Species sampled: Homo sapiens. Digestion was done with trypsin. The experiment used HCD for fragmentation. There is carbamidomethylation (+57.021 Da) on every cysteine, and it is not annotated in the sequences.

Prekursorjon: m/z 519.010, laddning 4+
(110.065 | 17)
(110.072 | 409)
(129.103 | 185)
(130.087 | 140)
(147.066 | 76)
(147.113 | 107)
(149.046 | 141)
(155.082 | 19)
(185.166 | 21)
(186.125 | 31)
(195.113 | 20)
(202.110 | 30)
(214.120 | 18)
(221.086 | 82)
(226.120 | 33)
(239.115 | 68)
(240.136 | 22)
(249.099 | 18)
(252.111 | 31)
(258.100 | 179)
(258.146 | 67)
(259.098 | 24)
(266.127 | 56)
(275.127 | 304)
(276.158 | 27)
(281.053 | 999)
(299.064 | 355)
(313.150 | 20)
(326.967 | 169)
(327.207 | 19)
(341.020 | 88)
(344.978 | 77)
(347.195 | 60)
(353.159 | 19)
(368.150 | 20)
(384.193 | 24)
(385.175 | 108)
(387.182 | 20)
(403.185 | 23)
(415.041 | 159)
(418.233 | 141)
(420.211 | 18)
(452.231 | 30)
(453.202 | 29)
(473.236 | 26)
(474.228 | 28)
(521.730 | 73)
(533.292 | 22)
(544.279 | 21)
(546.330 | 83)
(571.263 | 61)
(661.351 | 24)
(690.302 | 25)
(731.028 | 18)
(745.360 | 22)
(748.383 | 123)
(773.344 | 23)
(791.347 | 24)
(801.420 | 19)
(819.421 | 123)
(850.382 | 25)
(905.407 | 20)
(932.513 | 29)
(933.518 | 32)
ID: HHQASETHNVIASDKAAEK (99%)
Modifications: none
Bond coverage: 15 of 18
Source protein: Zinc transporter ZIP9 (SLC39A9, Q9NUM3)
Position in protein: 71-89
Neutral mass: 2072.011 Da
Order taken from the database: S5-E6, H8-N9
Annotated peaks: 110.072 [immonium H], 129.103 [y1-H2O], 130.087 [y1-NH3], 147.113 [y1], 258.146 [y2-H2O], 275.127 [b2], 276.158 [y2], 327.207 [internal NVI], 347.195 [y3], 353.159 [internal THN], 385.175 [b3-H2O], 403.185 [b3], 418.233 [y4], 452.231 [internal THNV], 474.228 [b4], 521.730 [b9++], 546.330 [y5], 571.263 [b10++], 661.351 [y6], 690.302 [b6], 748.383 [y7], 773.344 [b7-H2O], 791.347 [b7], 801.420 [y8-H2O], 819.421 [y8], 932.513 [y9], 933.518 [y9 isotope]